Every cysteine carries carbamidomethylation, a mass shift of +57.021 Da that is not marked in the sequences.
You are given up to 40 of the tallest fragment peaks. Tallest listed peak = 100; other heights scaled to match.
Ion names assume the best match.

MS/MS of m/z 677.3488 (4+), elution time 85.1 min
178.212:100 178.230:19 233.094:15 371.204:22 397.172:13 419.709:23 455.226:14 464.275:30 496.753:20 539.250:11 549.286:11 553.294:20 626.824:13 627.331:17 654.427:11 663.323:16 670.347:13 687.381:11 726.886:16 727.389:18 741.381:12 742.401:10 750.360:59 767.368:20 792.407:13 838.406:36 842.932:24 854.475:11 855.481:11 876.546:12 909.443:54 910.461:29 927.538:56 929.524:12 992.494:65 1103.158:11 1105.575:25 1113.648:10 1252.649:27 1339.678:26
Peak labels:
* 233.094 = internal-TM
* 371.204 = b2
* 397.172 = internal-PPSD
* 419.709 = b7(2+)
* 455.226 = b8(2+)
* 496.753 = y7(2+)
* 539.250 = internal-PPSDAA
* 549.286 = y4
* 553.294 = y8(2+)
* 626.824 = y9(2+)
* 627.331 = y9(2+) 13C
* 663.323 = y5
* 670.347 = y10(2+)
* 726.886 = y11(2+)
* 727.389 = y11(2+) 13C
* 750.360 = y6
* 767.368 = b6
* 792.407 = y12(2+)
* 838.406 = b7
* 842.932 = y13(2+)
* 909.443 = b8
* 992.494 = y7
* 1105.575 = y8
* 1252.649 = y9
* 1339.678 = y10
Rank 1: K[+114.0429]QPPSDAALTMLSFIK[+114.0429]SNCTLR
How sure: highly likely, 85%
Other candidates: anything else [less likely, 15%]
Elemental formula: C115H192N34O37S2 | Calculated mass: 2705.3629 Da | Explained intensity: 63% | From protein: E3 ubiquitin-protein ligase RNF213 (RNF213, Q63HN8) | Residues: 1718-1739 | Organism: Homo sapiens | Stretches of unproven order: K1-Q2, P3-D6, C19-R22

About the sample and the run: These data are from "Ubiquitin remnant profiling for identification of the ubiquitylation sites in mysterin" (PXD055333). The sample comes from Homo sapiens. Sample details: strain: HEK293T; material: cells; genotype: mysterin RZ finger mutant (H4509A) overexpression; extract: K-ε-GG ubiquitin remnant peptide enrichment. Digested with trypsin. Recorded with HCD fragmentation (instrument: Orbitrap Fusion Lumos).